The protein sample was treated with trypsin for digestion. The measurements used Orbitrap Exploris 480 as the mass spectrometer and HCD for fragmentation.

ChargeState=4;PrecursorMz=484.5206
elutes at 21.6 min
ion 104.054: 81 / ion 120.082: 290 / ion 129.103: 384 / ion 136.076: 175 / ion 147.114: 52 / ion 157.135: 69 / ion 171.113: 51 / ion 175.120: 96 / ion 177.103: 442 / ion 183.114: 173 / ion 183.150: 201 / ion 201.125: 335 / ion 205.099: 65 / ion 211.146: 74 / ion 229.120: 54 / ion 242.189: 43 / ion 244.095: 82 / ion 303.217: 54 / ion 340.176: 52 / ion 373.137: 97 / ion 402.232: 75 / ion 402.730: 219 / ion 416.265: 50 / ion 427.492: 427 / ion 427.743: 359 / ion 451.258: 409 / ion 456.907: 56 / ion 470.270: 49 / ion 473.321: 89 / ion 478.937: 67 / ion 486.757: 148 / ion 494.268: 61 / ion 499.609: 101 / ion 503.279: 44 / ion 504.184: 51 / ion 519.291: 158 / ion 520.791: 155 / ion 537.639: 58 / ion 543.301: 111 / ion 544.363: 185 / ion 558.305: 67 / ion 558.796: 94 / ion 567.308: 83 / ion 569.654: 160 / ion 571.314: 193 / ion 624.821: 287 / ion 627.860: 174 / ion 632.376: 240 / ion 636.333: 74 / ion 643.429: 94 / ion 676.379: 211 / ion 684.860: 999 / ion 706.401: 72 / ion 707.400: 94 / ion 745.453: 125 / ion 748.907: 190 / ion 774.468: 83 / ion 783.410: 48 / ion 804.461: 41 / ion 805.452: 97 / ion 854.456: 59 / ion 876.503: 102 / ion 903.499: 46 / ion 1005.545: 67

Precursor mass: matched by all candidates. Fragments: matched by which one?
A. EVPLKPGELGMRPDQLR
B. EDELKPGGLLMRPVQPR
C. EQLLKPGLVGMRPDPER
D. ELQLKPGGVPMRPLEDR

A, EVPLKPGELGMRPDQLR. The matched b and y ions number 13 for A, 2 for B, 2 for C and 2 for D.

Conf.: very high, 99%
Matched peaks: immonium M 104.05, y1+ 175.12, a2+ 201.13, b2+ 229.12, y3+ 416.27, y15++++ 427.49, y15++++ isotope 427.74, y12+++ 456.91, y8++ 486.76, y13+++ 499.61, y9++ 543.30, b11-H2O++ 567.31, y15+++ 569.65, y11++ 636.33, y12++ 684.86, y13++ 748.91, y14++ 805.45, y16++ 903.50
Looks chimeric with: GFDQEMILTDRK, charge 3, m/z 484.91; its peaks: y1+ 147.11, b2+ 205.10, y2+ 303.22, y4+ 519.29, y5+ 632.38, y7+ 876.50, y8+ 1005.55